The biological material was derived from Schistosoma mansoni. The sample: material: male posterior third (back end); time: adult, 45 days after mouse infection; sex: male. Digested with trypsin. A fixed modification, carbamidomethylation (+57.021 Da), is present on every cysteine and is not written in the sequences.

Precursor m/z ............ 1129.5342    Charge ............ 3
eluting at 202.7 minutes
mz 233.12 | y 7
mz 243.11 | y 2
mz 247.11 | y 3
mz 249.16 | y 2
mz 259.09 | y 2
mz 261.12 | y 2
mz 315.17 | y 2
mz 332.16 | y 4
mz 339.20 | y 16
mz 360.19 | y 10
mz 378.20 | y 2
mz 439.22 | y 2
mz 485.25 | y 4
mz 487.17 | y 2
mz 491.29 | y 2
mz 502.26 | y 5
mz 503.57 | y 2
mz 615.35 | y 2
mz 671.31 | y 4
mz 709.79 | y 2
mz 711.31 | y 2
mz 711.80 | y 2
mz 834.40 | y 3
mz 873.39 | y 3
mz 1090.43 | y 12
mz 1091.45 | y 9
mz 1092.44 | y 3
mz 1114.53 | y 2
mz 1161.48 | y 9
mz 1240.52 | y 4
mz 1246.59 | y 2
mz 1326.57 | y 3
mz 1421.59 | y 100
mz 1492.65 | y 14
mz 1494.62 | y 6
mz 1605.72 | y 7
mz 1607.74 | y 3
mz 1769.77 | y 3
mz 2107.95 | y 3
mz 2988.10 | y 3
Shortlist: {"YTIIVSATASDAAP(ox)LQYLAPYAGCAMGEYFR": "90%"}
PTMs: oxidation on P14; Formula: C153H228N36O47S2; Calculated mass: 3385.5999 Da; Precursor mass error: -5.6 ppm; Intensity explained: 67%; Residues whose order the peaks leave open: Y1-I3, V5-Y17, P20-Y21, G23-C24, A25-M26, G27-E28, Y29-R31
Labelled peaks: {"485.25": "y3+ +YFR", "671.31": "y5+ +GE", "873.39": "y7+ +AM", "1090.43": "y9+ +GC", "1161.48": "y10+ +A", "1421.59": "y12+ +PY", "711.31": "y12++", "1492.65": "y13+ +A", "1605.72": "y14+ +L", "378.20": "b3+ +YTI", "491.29": "b4+ +I", "247.11": "b2-H2O+", "360.19": "b3-H2O+", "261.12": "int(PY)", "332.16": "int(APY)"}